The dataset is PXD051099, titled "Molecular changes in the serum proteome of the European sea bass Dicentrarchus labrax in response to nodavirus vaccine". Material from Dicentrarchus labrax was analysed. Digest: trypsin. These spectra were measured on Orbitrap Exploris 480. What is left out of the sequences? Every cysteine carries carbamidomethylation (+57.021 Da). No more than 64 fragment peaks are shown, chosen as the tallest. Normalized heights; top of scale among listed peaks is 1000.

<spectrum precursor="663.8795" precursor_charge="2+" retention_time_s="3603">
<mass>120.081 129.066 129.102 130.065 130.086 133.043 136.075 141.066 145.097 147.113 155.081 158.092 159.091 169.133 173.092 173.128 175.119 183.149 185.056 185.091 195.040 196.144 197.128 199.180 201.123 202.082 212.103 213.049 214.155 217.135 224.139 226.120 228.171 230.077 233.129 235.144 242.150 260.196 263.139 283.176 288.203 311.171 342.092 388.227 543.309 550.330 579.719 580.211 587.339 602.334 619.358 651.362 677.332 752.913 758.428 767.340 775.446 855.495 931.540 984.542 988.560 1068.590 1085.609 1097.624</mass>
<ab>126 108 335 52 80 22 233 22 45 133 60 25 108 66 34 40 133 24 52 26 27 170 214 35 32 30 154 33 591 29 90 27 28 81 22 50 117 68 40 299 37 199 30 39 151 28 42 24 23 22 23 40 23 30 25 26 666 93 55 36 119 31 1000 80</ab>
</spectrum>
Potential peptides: {"QIPGGVPQYVLR": "99%"}
Modified residues: none
Calculated monoisotopic mass: 1325.7456 Da
Precursor error: -0.8 ppm
Explained intensity: 62%
Backbone bonds with an ion: 7 of 11
Residues the ladder does not order: Q1-I2, G5-V6, P7-Q8, Y9-V10
Ions assigned: 136.075 imm Y, 155.081 int. PG, 158.092 y1-NH3, 169.133 int. VP-CO, 175.119 y1, 197.128 int. VP, 212.103 int. PGG, 214.155 a2, 224.139 b2-H2O, 226.120 int. PQ, 235.144 int. YV-CO, 242.150 b2, 263.139 int. YV, 288.203 y2, 311.171 int. PGGV, 388.227 y6++, 543.309 y10++, 550.330 y4, 775.446 y6, 931.540 y8, 988.560 y9, 1068.590 y10-NH3, 1085.609 y10